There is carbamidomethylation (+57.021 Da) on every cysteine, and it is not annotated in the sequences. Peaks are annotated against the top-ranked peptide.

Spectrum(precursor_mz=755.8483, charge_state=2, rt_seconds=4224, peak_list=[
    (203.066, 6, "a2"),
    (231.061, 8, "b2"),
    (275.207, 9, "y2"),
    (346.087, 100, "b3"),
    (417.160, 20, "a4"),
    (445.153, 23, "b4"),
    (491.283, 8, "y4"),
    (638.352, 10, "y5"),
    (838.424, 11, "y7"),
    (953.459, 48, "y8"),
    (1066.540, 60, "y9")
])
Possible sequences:
1. DDDVIDAEFTDKK - 99%
Mods: none
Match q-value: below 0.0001
Precursor neutral mass: 1509.682 Da

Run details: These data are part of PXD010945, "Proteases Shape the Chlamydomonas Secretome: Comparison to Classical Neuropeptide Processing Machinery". The sample was taken from Chlamydomonas reinhardtii. The enzyme used for digestion was trypsin. The peptides were measured on Orbitrap Fusion.